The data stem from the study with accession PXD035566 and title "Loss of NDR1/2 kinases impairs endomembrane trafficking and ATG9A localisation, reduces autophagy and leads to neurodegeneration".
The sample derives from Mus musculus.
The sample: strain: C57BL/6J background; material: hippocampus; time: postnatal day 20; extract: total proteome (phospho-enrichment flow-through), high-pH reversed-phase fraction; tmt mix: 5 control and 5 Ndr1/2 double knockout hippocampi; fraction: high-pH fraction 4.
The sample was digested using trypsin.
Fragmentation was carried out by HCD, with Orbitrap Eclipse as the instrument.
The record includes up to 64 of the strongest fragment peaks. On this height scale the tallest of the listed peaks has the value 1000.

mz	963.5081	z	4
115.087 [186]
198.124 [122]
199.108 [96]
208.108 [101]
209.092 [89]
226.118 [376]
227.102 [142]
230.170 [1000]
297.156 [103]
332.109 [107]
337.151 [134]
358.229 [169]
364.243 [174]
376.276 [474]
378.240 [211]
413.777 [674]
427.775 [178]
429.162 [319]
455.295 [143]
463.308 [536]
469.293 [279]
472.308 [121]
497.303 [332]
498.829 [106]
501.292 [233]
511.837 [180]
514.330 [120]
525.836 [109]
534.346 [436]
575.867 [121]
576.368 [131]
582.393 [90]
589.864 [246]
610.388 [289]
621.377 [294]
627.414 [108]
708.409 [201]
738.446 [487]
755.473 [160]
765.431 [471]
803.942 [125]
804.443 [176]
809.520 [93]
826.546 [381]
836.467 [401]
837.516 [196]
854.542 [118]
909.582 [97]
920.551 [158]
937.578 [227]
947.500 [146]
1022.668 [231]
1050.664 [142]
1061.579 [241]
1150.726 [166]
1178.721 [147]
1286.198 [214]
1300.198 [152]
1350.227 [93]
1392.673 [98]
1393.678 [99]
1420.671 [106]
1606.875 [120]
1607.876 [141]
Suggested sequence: [+229.1629]-QRLQVM[+15.9949]IQPSEDIVRPENGPEQPQAGSSASK[+229.1629] [fairly high, 90%]
Modifications: a TMT 6/10/11-plex tag on the N-terminus, oxidation on M6 and a TMT 6/10/11-plex tag on K31
Elemental formula: C157[13C]8H274N46[15N]2O55S
Calculated mass: 3850.0049 Da
Error: -0.4 ppm
Intensity explained: 67%
Bond coverage: 14 of 30
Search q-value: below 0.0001
Source protein: Sodium- and chloride-dependent GABA transporter 1 (Slc6a1, P31648)
Position in protein: 565-595
Organism: Mus musculus
Observed mass: 3850.003 Da
Order not fixed by the main ion series: I7-Q22, P23-Q24
Fragment assignments: {"198.124": "int. QP-28", "199.108": "int. PE-28", "209.092": "int. PE-18", "226.118": "int. QP", "227.102": "int. PE", "230.170": "cleaved tag", "297.156": "int. PQA", "332.109": "int. SED", "358.229": "b1", "376.276": "y1", "378.240": "b4^2", "427.775": "b5^2", "429.162": "int. PSED", "463.308": "y2", "497.303": "b2-17", "501.292": "b6^2", "514.330": "b2", "534.346": "y3", "610.388": "b3-17", "621.377": "y4", "627.414": "b3", "708.409": "y5", "738.446": "b4-17", "755.473": "b4", "765.431": "y6", "826.546": "a5", "836.467": "y7", "837.516": "b5-17", "854.542": "b5", "937.578": "b6-64", "947.500": "y8-17", "1050.664": "b7-64", "1061.579": "y9", "1178.721": "b8-64", "1606.875": "b12-64", "1607.876": "b12-64 isotope"}